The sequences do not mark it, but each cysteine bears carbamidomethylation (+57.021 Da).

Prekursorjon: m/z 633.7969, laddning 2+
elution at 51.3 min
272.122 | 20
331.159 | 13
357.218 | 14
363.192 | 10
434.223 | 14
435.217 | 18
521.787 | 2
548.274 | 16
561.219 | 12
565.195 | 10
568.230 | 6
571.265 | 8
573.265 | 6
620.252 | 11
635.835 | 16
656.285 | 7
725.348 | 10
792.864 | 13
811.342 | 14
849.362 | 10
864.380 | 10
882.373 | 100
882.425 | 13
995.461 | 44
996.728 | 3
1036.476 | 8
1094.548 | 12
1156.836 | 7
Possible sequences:
1) DGVIADFDASEK (0.99)
Mods: none | Chemical formula: C54H83N13O22 | Precursor error: +1.3 ppm | Explained intensity: 54% | Precursor neutral mass: 1265.579 Da | Residues whose order the peaks leave open: D1-G2, F7-D8, S10-K12
Peak labels:
272.122  b3+
363.192  y3+
434.223  y4+
571.265  b6+
811.342  y7+
864.380  y8-H2O+
882.373  y8+
995.461  y9+
1094.548  y10+

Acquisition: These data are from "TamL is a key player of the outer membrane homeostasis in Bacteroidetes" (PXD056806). This one is from Flavobacterium johnsoniae. The proteins underwent trypsin digestion. For these measurements the instrument was timsTOF Pro.